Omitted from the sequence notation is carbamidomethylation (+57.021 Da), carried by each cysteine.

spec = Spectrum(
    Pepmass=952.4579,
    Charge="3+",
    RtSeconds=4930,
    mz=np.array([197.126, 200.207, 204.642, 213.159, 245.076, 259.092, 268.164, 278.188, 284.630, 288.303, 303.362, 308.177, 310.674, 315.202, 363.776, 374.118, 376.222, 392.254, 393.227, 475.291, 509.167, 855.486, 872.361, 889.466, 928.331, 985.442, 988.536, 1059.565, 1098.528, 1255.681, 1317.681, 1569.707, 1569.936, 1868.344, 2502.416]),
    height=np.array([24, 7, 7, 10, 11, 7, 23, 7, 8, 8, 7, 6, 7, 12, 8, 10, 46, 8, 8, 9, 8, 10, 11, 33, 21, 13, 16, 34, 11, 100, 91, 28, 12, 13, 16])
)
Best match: DEEEPPCAPSFDILPVAVTVTEGSPAK, probability 90%
PTMs: only the fixed ones
Chemical formula: C125H195N29O45S
Error: -2.2 ppm
Explained intensity: 40%
Measured neutral mass: 2854.352 Da
Peak identities: y3 (315.202) | y9 (889.466) | y10 (988.536) | y11 (1059.565) | y13 (1255.681) | b2 (245.076) | b3 (374.118) | b8 (928.331) | int. PVA (268.164)

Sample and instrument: Species of origin: Schistosoma mansoni. Protein digestion was performed with trypsin. The experiment used Q Exactive HF as its mass spectrometer.